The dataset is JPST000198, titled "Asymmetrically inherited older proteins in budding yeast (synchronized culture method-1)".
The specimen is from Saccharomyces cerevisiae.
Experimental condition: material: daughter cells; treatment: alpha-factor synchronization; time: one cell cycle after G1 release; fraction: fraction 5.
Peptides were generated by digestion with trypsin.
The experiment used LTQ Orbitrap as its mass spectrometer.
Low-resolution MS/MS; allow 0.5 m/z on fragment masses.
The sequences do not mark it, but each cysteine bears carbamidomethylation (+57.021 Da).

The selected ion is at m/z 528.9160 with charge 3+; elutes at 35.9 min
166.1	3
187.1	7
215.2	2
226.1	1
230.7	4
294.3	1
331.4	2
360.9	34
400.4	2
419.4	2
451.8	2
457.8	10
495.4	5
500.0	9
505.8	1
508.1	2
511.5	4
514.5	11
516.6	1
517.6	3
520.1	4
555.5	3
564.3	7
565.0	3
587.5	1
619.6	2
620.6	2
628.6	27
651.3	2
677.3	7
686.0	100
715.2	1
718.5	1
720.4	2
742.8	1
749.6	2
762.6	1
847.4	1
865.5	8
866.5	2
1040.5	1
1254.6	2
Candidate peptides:
* TIDKEYDMEERR - 0.99
Mods: none | Chemical formula: C65H105N19O25S | Mass error: +0.8 ppm | Explained intensity: 78% | Protein match: Reduced viability upon starvation protein 161 (RVS161, P25343) | Location: 25-36 | Organism: Saccharomyces cerevisiae | Precursor neutral mass: 1583.726 Da | Order not shown by the fragments: Y6-D7, M8-E9
Identified fragments:
m/z 331.4: y2
m/z 230.7: y3^2
m/z 360.9: y5^2
m/z 500.0: y7^2
m/z 564.3: y8^2
m/z 628.6: y9^2
m/z 419.4: y9^3
m/z 686.0: y10^2
m/z 457.8: y10^3
m/z 495.4: y11^3
m/z 865.5: b7
m/z 1254.6: b10
m/z 555.5: y8-18^2
m/z 187.1: a2
m/z 866.5: b7 iso1